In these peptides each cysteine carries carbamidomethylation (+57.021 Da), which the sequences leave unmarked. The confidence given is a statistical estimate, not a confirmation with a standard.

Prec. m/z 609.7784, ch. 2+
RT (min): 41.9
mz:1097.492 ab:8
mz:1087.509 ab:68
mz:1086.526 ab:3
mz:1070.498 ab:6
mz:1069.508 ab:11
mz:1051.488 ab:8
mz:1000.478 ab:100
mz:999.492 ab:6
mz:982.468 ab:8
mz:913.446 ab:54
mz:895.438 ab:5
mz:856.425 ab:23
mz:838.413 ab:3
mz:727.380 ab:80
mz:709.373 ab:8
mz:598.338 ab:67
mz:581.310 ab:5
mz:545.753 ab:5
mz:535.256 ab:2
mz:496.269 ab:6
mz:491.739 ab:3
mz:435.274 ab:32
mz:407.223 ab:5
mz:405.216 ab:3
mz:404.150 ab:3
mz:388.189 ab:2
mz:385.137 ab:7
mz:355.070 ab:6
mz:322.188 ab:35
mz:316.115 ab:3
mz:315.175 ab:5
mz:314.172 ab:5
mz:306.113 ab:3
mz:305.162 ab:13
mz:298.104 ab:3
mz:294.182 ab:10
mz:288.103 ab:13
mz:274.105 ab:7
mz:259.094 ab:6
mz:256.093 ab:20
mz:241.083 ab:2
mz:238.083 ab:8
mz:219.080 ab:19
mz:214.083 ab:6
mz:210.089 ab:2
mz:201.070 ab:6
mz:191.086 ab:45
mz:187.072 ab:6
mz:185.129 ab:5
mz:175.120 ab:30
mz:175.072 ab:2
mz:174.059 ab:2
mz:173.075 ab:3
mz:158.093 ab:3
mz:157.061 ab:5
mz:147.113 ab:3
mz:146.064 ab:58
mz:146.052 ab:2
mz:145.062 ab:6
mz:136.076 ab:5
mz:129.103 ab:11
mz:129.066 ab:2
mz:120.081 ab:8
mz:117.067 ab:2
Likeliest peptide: MSSGQ[Deamidated]EYLFR
Reliability: near certain, 99%
Modifications: deamidation on Q5
Error: +2.9 ppm
Explained intensity: 79%
Bonds covered: 9 of 9
Species: Homo sapiens
Measured neutral mass: 1217.542 Da
Order not fixed by the main ion series: none
Annotation: int(SG-CO) = 117.067, imm(F) = 120.081, imm(Y) = 136.076, int(SG) = 145.062, int(SS-H2O) = 157.061, y(1)-NH3 = 158.093, int(SS) = 175.072, y(1) = 175.120, int(GQ[Deamidated]) = 187.072, a(2) = 191.086, b(2)-H2O = 201.070, b(2) = 219.080, int(Q[Deamidated]E-H2O) = 241.083, int(SGQ[Deamidated]-H2O) = 256.093, int(Q[Deamidated]E) = 259.094, int(SGQ[Deamidated]) = 274.105, b(3)-H2O = 288.103, int(GQ[Deamidated]E-H2O) = 298.104, y(2)-NH3 = 305.162, b(3) = 306.113, int(GQ[Deamidated]E) = 316.115, y(2) = 322.188, y(3) = 435.274, y(8)-H2O^2 = 491.739, y(9)-H2O^2 = 535.256, y(4)-NH3 = 581.310, y(4) = 598.338, y(5)-H2O = 709.373, y(5) = 727.380, y(6)-H2O = 838.413, y(6) = 856.425, y(7)-H2O = 895.438, y(7) = 913.446, y(8)-H2O = 982.468, y(8) = 1000.478, y(9)-H2O = 1069.508, y(9) = 1087.509

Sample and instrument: Sample species: Homo sapiens. The digesting enzyme was trypsin. Which fragmentation method? HCD.